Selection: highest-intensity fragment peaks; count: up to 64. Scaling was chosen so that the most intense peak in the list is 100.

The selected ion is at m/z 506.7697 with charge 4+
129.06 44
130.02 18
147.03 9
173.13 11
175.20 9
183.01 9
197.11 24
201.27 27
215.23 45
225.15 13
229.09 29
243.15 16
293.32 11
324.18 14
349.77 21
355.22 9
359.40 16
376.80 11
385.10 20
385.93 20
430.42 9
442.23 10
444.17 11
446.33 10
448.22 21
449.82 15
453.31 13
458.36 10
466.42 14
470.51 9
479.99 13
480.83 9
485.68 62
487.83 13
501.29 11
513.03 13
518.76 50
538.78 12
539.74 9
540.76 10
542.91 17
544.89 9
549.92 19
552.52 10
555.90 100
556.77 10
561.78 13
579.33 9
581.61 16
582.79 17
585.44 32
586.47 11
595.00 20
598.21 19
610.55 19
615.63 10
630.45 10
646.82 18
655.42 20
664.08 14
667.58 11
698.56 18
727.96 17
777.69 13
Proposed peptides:
  ELVEVKNQGESLIHATEK (confidence 90%)
Modified residues: none | Share of listed intensity explained: 32% | Bond coverage: 6 of 17 | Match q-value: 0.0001 | Species: Methylorubrum extorquens | Neutral mass: 2023.050 Da
Matched peaks: 485.68 = y13+++ | 518.76 = y14+++ | 215.23 = a2+ | 129.06 = y1-H2O+ | 585.44 = y5+ | 448.22 = y4+ | 698.56 = y6+ or b6+ | 542.91 = y10++ | 727.96 = y13++ | 243.15 = b2+ | 664.08 = y12++ or b12++ | 453.31 = b4-H2O+ | 777.69 = y14++ | 586.47 = y5+ 13C

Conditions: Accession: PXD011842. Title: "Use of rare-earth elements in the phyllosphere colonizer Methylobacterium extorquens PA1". The sample was prepared from Methylorubrum extorquens PA1. Experimental condition: strain: PA1; material: bacterial cells. Protease for the digest: trypsin. The fragmentation method was HCD, and the measurements were made on Orbitrap Fusion. The fragment scans are low resolution (about ±0.5 m/z).